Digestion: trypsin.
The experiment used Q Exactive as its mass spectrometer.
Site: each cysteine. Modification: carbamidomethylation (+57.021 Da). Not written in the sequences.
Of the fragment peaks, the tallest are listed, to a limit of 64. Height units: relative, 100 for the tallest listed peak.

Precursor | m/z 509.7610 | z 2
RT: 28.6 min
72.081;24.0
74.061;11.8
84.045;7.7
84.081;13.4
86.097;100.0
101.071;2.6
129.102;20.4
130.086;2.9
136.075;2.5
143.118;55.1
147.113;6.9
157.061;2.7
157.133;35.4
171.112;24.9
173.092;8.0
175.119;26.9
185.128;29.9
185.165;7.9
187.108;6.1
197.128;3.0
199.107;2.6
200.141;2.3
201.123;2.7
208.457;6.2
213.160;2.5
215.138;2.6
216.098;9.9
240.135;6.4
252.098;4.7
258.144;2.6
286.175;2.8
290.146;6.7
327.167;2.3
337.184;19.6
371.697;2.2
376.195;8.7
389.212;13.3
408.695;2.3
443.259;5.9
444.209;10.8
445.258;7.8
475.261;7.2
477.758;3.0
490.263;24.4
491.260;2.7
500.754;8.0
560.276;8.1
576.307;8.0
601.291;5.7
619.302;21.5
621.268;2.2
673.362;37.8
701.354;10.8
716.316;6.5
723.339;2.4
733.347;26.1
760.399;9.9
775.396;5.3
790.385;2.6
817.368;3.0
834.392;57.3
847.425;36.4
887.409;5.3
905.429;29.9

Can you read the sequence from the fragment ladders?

The precursor sits at m/z 509.7610 with charge 2+, so the neutral mass is 1017.507 Da.

The y series goes from the C-terminus, and its starting value is water plus a proton (19.018):
y1 175.119: +156.101 = R
y2 290.146: +115.027 = D
y3 389.212: +99.066 = V
y4 490.263: +101.051 = T
y5 619.302: +129.039 = E
y6 733.347: +114.045 = N
y7 834.392: +101.045 = T
y8 905.429: +71.037 = A
Spacing between the final y ion and MH+: 113.09 = L/I

Reading the b ions from the N-terminus, with a proton (1.007) as the start:
b2 185.128: +184.121 = a gap, perhaps A + L/I
b3 286.175: +101.047 = T

IATNETVDR matches; calculated mass 1017.509 Da. Telling L from I takes more than these masses.

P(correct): 99%
Matched peaks: 72.08: imm. V, 74.06: imm. T, 84.05: imm. E-H2O, 86.10: imm. L/I, 157.13: a2, 173.09: int AT, 175.12: y1, 185.13: b2, 201.12: int TV, 216.10: int TN, 286.18: b3, 290.15: y2, 389.21: y3, 408.70: y7-H2O++, 444.21: y8-H2O++, 490.26: y4, 500.75: parent-H2O++, 601.29: y5-H2O, 619.30: y5, 716.32: y6-NH3, 733.35: y6, 817.37: y7-NH3, 834.39: y7, 905.43: y8